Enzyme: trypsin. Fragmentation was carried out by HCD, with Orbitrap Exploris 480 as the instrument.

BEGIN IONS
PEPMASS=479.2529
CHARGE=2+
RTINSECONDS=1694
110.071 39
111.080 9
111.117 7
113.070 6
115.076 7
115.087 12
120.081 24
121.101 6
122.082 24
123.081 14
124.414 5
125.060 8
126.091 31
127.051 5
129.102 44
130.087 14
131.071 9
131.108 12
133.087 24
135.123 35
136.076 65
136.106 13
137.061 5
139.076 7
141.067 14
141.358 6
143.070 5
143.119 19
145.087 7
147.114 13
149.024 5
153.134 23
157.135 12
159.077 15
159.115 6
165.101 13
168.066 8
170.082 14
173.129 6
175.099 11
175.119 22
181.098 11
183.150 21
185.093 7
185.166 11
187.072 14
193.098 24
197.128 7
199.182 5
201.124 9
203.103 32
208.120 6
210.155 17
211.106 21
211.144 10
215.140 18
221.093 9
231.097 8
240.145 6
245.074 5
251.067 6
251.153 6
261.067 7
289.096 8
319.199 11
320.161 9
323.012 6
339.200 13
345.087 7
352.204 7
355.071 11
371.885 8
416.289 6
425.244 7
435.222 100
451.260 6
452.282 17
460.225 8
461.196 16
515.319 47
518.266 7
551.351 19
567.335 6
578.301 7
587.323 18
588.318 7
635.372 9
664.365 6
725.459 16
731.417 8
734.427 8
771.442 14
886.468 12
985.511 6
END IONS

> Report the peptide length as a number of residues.
9 residues in total.

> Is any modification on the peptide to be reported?
Yes. To be listed: a heavy SILAC label on K9.

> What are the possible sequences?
{"ADGYVLEGK(+6.02)": "99%"}

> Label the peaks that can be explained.
m/z 435.222: y8-NH3++
m/z 136.076: immonium Y
m/z 135.123: y1-H2O
m/z 153.134: y1
m/z 551.351: y5
m/z 452.282: y4
m/z 210.155: y2
m/z 159.077: a2
m/z 187.072: b2
m/z 771.442: y7
m/z 339.200: y3
m/z 136.106: y1-NH3
m/z 886.468: y8
m/z 320.161: int GYV

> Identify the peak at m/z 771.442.
The peak at m/z 771.442 belongs to y7, i.e. the last 7 residues (GYVLEGK), charge 1+.

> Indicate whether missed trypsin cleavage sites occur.
The peptide contains none.

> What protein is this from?
Small ribosomal subunit protein eS8 (Rps8, P62242), residues 185 to 193.

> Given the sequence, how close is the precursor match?
Taking 479.2528 as the calculated m/z, the error equals +0.2 ppm.